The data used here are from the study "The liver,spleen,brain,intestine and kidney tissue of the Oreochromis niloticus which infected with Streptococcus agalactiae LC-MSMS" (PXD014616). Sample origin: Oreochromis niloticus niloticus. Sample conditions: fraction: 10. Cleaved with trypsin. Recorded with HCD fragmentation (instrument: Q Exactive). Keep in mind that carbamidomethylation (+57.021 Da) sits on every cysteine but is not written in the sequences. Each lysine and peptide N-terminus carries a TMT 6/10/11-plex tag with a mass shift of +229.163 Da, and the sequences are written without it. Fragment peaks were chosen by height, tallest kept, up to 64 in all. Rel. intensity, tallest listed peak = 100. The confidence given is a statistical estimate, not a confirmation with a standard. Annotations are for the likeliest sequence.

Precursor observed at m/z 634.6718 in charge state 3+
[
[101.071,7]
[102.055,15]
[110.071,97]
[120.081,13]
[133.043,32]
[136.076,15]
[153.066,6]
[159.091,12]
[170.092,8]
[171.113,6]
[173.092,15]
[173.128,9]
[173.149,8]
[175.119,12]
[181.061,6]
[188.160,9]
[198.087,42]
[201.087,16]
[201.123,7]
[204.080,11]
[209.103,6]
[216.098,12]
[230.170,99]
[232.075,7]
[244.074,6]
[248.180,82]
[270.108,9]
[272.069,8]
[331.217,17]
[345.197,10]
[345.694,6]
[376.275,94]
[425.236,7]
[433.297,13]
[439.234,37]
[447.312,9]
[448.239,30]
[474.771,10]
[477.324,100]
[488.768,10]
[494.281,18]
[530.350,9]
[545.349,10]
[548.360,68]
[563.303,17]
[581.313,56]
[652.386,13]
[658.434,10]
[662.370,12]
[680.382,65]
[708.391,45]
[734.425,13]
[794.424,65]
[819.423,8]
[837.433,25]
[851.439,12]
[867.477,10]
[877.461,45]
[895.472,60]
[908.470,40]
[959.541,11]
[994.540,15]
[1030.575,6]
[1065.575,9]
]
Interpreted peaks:
477.324,y2+
230.170,whole tag
376.275,y1+
548.360,y3+
680.382,b4+
794.424,b5+
895.472,b6+
581.313,b3+
877.461,b6-H2O+
708.391,y4+
198.087,internal NT-H2O
908.470,y6+
133.043,imm. C(cam)
837.433,y5+
494.281,b2+
563.303,b3-H2O+
331.217,b1+
201.087,internal AE
994.540,b7+
102.055,imm. E
136.076,imm. Y
173.092,internal AT
652.386,a4+
662.370,b4-H2O+
216.098,internal NT
204.080,internal CA-CO
867.477,a6+
530.350,y3-H2O+
173.128,internal TV-CO
1065.575,b8+
819.423,y5-H2O+
201.123,internal TV
232.075,internal CA
171.113,internal VA
345.694,y4-H2O++
Peptide candidates:
1. TYSVNTVAECATK (almost certain)
Elemental formula: C76[13C]8H138N18[15N]2O27S | Calculated mass: 1900.9970 Da | Source protein: Hepatocyte growth factor (LOC100702671, A0A669CCA6) | Residues: 41-53 | Observed mass: 1900.994 Da